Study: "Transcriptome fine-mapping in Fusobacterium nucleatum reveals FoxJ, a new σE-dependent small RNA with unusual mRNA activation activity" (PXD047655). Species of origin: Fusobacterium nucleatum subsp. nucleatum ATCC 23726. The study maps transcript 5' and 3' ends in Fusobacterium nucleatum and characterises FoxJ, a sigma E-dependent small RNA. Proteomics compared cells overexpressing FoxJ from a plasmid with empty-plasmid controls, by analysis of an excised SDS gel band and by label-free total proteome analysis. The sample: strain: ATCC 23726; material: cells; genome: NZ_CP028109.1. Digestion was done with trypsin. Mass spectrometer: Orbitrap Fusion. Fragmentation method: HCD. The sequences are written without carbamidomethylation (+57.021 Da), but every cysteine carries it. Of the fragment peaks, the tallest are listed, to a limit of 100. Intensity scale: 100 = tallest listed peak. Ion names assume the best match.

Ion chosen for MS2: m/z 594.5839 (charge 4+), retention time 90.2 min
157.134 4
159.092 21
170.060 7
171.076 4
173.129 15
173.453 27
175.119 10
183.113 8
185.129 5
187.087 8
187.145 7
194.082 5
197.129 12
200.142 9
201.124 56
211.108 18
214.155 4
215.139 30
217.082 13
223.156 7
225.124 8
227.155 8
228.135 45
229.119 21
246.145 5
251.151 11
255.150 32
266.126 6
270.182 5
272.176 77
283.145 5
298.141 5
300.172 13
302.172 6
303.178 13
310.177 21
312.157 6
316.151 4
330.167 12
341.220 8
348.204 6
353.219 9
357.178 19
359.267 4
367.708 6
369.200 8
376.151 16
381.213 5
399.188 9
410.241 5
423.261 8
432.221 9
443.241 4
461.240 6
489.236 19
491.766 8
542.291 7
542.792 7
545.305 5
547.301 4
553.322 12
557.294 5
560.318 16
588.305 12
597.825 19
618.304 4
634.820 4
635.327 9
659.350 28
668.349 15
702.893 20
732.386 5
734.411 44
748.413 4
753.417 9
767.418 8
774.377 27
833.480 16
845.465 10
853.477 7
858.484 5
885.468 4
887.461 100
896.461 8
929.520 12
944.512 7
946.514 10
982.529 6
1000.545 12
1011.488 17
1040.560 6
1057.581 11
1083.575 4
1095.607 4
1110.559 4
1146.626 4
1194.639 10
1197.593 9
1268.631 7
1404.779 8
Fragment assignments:
ion	m/z
a2	200.142
b2-17	211.108
b2	228.135
y2	310.177
b3	341.220
y3	423.261
b5	557.294
y4	560.318
y10^2	597.825
y12^2	702.893
y13^2	753.417
y15^2	853.477
y7	858.484
y8	929.520
y9-17	1040.560
y9	1057.581
y10	1194.639
y12	1404.779
Best hit: VQITDLSITPLHQANAIHIYK
Estimated probability: 99%
PTMs: none; Calculated monoisotopic mass: 2374.3009 Da; Error: +2.4 ppm; Intensity explained: 19%; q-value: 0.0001; Species: Fusobacterium nucleatum; Order not fixed by the main ion series: V1-Q2, T4-D5, S7-I8, P10-L11, N15-I17, Y20-K21
Likely also present: EIGVIASVDEVDAIGHR (3+), giving y1 175.119, y3 369.200, y5 553.322, y6 668.349, y7 767.418, y8 896.461, y9 1011.488, y10 1110.559, y11 1197.593, y12 1268.631